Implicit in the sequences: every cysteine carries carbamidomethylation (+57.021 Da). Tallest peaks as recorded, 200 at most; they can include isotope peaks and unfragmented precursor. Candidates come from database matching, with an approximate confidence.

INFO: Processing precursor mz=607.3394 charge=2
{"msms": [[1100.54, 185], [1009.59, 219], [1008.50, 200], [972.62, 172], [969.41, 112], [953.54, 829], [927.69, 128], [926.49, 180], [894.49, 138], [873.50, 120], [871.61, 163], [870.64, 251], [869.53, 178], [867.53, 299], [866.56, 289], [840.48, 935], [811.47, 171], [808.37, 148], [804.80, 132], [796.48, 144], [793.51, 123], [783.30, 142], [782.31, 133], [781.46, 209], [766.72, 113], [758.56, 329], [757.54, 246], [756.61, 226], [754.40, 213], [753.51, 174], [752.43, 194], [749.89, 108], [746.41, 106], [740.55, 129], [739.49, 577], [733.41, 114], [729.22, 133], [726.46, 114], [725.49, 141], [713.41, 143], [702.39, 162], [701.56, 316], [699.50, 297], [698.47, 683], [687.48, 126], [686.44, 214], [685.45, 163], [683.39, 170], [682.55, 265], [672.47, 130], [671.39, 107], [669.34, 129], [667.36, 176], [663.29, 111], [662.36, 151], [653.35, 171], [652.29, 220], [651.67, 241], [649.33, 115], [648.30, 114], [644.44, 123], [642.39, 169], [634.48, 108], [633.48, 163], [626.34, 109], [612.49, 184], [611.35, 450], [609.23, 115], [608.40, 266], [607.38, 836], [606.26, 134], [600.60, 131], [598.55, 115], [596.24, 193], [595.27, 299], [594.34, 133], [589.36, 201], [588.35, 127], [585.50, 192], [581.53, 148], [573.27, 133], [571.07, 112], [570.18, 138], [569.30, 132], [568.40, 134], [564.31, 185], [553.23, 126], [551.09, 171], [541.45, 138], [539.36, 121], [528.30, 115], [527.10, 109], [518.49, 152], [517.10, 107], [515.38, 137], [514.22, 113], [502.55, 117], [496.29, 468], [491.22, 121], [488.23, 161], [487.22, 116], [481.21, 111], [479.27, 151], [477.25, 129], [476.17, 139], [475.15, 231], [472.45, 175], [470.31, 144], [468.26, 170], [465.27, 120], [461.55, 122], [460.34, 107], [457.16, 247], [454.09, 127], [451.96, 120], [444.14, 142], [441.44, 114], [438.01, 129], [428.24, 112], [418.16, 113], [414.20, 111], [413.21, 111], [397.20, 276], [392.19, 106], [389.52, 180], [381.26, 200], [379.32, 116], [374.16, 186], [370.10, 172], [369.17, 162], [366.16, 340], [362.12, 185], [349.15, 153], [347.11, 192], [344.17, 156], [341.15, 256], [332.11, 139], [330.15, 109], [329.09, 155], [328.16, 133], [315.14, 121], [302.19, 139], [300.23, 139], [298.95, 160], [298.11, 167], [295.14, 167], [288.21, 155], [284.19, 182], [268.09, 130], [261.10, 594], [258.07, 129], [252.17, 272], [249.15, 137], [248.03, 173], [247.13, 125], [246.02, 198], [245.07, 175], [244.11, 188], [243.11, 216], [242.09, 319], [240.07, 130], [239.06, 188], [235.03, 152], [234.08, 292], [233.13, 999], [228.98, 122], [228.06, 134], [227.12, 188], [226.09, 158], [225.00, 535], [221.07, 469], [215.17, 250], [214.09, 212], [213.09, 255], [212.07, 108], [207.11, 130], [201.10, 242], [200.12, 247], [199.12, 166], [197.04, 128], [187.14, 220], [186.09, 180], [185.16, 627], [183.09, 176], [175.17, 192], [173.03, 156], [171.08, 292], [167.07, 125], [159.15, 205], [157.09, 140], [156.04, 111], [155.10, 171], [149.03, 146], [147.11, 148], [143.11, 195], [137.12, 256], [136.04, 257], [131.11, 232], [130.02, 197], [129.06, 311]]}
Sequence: LFLTMEINPK(+8.01), probability 0.99
PTMs: a heavy SILAC label on K10
Formula: C50[13C]6H92N10[15N]2O15S
Backbone bonds with an ion: 8 of 9
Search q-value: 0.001
Species: Homo sapiens
Order not shown by the fragments: M5-E6
Labelled peaks:
- 155.10: y1
- 233.13: a2
- 252.17: y2
- 261.10: b2
- 366.16: y3
- 374.16: b3
- 475.15: b4
- 479.27: y4
- 598.55: p-H2O 2+
- 739.49: y6
- 740.55: y6 iso1
- 840.48: y7
- 953.54: y8
- 1100.54: y9

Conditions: The biological material was derived from Homo sapiens. Sample details: strain: HEK293 Flp-In T-REx; material: whole cell lysate; medium: SILAC DMEM high glucose with 10% dialyzed FBS; time: 72 h after siRNA transfection; silac mix: TRABD siRNA versus non-targeting siRNA. The peptides result from digestion with trypsin. The measurements used Orbitrap Ascend as the mass spectrometer and HCD for fragmentation. Fragment tolerance: 0.5 m/z.